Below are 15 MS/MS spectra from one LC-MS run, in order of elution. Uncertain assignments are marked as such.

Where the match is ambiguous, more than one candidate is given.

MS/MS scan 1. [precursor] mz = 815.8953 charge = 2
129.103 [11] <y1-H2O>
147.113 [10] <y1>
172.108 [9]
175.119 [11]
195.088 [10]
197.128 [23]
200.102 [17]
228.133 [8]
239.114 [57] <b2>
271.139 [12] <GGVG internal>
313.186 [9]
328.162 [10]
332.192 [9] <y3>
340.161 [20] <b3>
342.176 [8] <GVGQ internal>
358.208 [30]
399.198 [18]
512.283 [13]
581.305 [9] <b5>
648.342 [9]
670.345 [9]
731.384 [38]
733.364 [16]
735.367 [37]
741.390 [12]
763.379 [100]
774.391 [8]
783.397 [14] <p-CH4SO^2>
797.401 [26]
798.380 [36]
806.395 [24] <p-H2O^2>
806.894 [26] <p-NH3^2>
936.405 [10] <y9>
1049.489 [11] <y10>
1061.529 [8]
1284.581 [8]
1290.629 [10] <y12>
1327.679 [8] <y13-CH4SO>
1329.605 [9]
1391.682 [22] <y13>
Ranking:
1. THTLQLDEM[Oxidation]GGVGQK selected as M+1: 75%

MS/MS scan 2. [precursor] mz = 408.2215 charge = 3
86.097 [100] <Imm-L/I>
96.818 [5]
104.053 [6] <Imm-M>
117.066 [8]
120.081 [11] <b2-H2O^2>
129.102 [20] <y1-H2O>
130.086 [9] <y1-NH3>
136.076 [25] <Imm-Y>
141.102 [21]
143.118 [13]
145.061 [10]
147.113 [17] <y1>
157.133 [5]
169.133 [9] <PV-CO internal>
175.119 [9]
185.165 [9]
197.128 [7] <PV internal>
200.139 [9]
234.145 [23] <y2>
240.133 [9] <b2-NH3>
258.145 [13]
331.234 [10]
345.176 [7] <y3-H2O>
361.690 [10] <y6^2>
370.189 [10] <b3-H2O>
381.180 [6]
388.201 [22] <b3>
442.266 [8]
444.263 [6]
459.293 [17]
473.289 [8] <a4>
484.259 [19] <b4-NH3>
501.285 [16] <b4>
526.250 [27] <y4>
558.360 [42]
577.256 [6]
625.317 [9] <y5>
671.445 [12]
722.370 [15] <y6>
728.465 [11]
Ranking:
1. [Carbamidomethyl]-KAMLPVYESK: 60%
2. KAM[Carbamidomethyl]LPVYESK: 10%

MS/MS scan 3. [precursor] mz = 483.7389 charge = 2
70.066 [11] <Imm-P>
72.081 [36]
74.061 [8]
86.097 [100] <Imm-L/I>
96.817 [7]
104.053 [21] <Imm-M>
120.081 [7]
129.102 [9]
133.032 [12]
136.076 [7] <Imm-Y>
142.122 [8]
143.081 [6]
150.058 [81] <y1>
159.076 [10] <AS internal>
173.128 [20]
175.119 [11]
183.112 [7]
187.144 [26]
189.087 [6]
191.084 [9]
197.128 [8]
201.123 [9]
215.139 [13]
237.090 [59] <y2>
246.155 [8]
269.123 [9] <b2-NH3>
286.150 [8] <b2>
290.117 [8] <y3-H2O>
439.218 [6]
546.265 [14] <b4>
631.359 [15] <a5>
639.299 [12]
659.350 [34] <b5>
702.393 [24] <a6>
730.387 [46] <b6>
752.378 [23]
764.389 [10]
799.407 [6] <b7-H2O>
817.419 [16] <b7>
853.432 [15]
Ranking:
1. ERPYLASM: 98%
PTMs: none
Precursor error: -0.8 ppm
Matched intensity: 63%
Specificity: one end was not made by the enzyme
Residues the ladder does not order: E1-R2, P3-Y4

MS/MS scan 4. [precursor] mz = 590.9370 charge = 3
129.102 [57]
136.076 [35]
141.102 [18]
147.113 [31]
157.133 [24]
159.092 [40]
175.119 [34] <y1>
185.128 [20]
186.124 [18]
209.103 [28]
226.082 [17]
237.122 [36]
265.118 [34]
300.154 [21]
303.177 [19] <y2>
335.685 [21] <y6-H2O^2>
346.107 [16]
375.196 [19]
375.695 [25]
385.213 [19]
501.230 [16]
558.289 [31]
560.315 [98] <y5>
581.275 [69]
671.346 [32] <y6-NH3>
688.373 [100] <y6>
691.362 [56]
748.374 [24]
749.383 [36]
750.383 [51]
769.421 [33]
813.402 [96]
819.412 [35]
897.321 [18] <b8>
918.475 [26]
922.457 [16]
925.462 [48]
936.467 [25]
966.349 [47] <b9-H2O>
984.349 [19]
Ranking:
1. FPSASDM[Dioxidation]ESVQGSIQR: 35%

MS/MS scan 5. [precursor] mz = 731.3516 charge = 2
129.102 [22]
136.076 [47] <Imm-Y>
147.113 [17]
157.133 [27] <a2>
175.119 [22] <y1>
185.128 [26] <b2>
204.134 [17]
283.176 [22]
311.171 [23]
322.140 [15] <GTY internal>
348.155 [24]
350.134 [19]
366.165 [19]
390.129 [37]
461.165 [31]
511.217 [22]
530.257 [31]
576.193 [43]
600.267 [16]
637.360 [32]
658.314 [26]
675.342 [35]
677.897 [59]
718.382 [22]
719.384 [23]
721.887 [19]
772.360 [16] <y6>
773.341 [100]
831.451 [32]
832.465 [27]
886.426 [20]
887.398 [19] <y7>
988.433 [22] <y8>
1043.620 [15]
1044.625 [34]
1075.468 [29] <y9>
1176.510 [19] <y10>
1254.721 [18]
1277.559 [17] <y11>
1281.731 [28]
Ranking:
1. ALTTSTDFEGTYR: 90%
PTMs: none
Precursor error: +7.0 ppm
Matched intensity: 24%
Specificity: one end was not made by the enzyme
Residues the ladder does not order: A1-L2, F8-Y12

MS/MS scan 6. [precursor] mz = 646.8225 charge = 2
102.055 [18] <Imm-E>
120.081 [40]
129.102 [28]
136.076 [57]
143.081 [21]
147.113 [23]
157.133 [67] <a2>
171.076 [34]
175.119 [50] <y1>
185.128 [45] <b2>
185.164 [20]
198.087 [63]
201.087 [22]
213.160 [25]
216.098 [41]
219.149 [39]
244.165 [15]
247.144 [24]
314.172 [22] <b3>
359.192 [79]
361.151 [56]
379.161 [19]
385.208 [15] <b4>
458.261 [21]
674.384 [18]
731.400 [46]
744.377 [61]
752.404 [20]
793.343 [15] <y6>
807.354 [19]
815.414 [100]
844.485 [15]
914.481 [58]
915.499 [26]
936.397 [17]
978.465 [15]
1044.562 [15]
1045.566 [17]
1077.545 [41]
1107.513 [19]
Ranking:
1. AIEALM[Oxidation]QVEDR selected as M+2: 65%

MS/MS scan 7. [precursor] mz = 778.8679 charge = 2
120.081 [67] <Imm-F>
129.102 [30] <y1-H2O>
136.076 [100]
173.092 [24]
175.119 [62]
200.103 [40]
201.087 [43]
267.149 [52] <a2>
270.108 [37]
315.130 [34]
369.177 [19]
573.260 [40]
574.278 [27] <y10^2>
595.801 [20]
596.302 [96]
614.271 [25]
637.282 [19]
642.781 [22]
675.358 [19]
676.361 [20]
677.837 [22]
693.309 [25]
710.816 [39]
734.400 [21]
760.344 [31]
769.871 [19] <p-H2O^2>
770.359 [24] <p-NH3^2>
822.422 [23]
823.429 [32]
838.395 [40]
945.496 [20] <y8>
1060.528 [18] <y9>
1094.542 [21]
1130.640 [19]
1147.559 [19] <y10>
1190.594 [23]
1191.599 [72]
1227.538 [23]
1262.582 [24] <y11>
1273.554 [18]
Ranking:
1. FFDSN[Deamidated]GDELDRLK: 65%

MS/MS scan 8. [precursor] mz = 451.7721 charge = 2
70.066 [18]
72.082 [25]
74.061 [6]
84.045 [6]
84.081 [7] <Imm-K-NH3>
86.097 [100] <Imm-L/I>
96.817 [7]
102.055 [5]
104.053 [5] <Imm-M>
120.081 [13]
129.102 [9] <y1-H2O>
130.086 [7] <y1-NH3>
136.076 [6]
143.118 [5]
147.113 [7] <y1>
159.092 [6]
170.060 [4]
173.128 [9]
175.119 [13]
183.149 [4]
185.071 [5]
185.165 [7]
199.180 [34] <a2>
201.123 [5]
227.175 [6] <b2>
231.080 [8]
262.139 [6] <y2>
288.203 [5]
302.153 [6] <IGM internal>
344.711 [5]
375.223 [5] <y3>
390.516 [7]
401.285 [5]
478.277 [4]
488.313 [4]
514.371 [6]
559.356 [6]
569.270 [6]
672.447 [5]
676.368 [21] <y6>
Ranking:
1. LIGMLLDK: 98%
PTMs: none
Precursor error: -1.1 ppm
Matched intensity: 52%
Specificity: one end was not made by the enzyme
Residues the ladder does not order: G3-L5

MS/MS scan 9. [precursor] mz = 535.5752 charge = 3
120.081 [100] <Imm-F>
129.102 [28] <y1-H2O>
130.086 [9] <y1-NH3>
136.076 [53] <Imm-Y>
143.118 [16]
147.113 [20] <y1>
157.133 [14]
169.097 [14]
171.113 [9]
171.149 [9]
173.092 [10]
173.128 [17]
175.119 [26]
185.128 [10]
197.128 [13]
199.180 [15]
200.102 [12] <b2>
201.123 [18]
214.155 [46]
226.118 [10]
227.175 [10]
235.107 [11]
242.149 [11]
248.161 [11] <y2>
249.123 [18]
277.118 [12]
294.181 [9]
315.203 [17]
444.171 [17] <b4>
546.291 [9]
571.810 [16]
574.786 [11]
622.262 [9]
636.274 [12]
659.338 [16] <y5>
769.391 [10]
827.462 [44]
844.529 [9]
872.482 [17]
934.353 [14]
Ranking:
1. [Carbamidomethyl]-AAEDPEFETFYTK: 35%

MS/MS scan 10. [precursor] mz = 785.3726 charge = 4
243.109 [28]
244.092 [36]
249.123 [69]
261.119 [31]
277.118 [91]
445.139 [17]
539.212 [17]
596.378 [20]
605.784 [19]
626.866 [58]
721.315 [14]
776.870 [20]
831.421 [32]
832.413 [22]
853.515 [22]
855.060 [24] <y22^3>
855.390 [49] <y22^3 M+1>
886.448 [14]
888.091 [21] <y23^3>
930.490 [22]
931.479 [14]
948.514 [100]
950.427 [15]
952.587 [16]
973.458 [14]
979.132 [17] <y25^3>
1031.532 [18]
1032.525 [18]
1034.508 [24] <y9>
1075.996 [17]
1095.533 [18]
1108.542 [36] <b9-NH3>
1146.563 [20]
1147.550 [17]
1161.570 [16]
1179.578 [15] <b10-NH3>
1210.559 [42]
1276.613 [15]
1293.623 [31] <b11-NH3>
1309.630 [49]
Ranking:
1. TTSWVWNLHANAHDFDAHTSDLQEVSR selected as M+1: 30%

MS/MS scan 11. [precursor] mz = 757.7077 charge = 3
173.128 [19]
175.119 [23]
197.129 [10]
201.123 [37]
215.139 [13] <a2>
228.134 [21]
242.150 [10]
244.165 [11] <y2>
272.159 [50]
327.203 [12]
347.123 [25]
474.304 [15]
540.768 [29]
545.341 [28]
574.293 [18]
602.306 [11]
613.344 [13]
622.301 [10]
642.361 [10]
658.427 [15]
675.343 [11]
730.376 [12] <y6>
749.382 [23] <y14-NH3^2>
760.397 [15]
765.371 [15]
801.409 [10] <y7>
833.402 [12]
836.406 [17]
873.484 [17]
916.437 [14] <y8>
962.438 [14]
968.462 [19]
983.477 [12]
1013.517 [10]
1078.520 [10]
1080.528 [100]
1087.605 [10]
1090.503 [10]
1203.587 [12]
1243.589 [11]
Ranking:
1. EIN[Deamidated]GVDQLVSADLDATQQEPK: 30%
2. EINGVDQLVSADLDATQQEPK selected as M+1: 25%

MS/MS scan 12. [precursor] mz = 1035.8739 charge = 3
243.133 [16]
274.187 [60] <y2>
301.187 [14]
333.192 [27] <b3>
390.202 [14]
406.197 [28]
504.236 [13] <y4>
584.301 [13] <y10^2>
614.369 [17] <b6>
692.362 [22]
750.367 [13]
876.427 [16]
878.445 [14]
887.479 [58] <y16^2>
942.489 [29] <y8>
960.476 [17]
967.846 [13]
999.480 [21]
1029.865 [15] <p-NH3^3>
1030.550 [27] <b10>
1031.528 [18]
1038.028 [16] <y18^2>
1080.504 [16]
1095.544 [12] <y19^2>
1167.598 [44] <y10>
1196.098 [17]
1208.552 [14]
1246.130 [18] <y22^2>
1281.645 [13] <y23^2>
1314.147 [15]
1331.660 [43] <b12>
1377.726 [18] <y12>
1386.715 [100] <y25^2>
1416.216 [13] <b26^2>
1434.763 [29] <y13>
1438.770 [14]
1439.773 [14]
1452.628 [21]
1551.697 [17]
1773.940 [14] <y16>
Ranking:
1. FGKPLATSLDWDPNKGPLPQPLIDDDVR selected as M+1: 90%
PTMs: none
Matched intensity: 63%
Residues the ladder does not order: F1-K3, P4-L5, T7-L9, W11-D12, P13-K15, P17-L18, P19-Q20, P21-D24, V27-R28

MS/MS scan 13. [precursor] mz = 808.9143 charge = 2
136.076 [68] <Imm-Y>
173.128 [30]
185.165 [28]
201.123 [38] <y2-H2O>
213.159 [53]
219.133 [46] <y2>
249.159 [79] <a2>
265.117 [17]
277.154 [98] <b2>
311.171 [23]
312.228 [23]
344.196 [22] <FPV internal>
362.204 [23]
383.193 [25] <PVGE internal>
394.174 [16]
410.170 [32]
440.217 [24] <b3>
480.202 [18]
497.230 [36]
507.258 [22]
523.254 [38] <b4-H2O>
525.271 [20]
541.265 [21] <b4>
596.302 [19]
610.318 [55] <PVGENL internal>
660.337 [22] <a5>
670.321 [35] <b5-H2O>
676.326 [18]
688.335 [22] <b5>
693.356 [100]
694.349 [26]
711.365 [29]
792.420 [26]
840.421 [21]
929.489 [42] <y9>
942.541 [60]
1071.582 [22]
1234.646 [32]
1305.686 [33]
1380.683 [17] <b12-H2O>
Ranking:
1. LYYTFPVGENLTVT: 90%
PTMs: none
Precursor error: +0.4 ppm
Matched intensity: 47%
Specificity: one end was not made by the enzyme
Residues the ladder does not order: L1-Y2, P6-T12, V13-T14

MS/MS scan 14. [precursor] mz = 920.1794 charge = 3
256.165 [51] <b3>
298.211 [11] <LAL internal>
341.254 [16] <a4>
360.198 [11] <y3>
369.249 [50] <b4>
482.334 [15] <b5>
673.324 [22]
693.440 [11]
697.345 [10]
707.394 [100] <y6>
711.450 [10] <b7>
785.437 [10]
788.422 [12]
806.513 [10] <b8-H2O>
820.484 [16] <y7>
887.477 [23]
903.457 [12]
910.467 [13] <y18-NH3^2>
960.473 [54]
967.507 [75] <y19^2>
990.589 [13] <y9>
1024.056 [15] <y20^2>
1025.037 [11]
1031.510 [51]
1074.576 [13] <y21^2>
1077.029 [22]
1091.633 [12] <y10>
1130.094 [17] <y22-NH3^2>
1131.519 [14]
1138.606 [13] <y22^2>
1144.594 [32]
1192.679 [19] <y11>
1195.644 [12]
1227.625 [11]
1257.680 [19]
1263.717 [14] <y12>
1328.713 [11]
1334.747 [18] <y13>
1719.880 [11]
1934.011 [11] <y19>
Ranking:
1. ALALIQTIPDNSSVAATTGLIPHLANR selected as M+1: 99%
PTMs: none
Matched intensity: 60%
Residues the ladder does not order: A1-A3, P9-V14, G19-L20, P22-L24, A25-R27

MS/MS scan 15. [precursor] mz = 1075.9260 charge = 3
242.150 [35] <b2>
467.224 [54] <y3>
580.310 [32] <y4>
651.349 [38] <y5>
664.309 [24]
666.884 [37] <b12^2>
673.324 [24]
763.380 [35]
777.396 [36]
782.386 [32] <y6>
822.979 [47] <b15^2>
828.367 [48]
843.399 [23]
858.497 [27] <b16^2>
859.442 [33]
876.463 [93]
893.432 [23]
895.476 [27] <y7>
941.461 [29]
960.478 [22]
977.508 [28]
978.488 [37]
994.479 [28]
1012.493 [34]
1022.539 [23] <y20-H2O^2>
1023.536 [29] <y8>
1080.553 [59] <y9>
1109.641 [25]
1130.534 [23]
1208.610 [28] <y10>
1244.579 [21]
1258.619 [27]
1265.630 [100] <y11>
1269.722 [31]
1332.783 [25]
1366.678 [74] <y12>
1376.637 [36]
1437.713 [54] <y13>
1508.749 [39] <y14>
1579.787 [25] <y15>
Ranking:
1. LQLPQRPETVVALQAAAATGQGQLMALYER selected as M+2: 90%
PTMs: none
Matched intensity: 52%
Residues the ladder does not order: L1-Q2, L3-A12, L13-A15, Y28-R30

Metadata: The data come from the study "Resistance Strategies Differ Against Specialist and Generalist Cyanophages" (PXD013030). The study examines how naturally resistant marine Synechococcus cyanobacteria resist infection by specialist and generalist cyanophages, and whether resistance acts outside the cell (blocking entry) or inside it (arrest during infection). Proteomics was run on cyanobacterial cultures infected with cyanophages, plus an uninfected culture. Conditions of this sample: organism: Synechococcus; treatment: cyanophage infection. Cleavage enzyme: trypsin. Measured on Q Exactive (HCD).